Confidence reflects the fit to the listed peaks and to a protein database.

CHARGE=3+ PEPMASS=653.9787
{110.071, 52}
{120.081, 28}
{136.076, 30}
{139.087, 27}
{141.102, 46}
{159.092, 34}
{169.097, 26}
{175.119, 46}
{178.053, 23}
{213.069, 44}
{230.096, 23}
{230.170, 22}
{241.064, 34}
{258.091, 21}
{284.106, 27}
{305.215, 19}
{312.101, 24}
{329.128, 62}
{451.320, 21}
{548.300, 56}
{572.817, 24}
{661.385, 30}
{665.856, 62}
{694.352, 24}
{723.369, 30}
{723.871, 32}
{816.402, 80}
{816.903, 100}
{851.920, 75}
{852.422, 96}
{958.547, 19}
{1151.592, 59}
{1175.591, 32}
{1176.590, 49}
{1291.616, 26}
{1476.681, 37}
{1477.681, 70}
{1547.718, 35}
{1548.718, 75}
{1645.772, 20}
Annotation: 136.08: imm Y | 159.09: imm W | 175.12: y1 | 230.10: a2 | 258.09: b2 | 305.22: intact tag | 329.13: b3 | 572.82: y6^2+ | 665.86: y7^2+ | 723.37: y8^2+ | 723.87: y8^2+ isotope | 816.40: y10^2+ | 816.90: y10^2+ isotope | 851.92: y11^2+ | 852.42: y11^2+ isotope | 958.55: y5
Call: C[+57.0215]PAGEDWWYMGK[+304.2071]R (99%)
Modifications: carbamidomethylation on C1 and a TMTpro tag on K12
Formula: C82[13C]7H127N21[15N]2O23S2
Calculated mass: 1958.9092 Da
Error: +2.6 ppm
Explained intensity: 46%
Protein: Meprin A subunit beta (Mep1b, Q61847)
Protein positions: 633-645
Species: Mus musculus
Residues whose order the peaks leave open: C1-P2, G4-E5, Y9-K12

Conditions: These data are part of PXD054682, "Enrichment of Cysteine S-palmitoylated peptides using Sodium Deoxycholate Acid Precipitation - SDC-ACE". The study's record names Acyrthosiphon pisum and Mus musculus. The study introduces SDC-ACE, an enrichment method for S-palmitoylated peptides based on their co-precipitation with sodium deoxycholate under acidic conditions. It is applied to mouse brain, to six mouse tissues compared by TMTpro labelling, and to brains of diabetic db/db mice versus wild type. The sample: material: tissue membrane protein fraction (pooled TMT mix of six tissues); tmt channels: kidney, heart, brain, liver, brown adipose tissue, white adipose tissue (2 replicates each), tissue mixture; extract: SDC-ACE enriched de-palmitoylated peptides; method: TMTpro labelling, high pH RP fractionation, Orbitrap Exploris 480, HCD; fraction: high pH fraction 04. Proteins were cut into peptides with trypsin. Peptide fragmentation: HCD.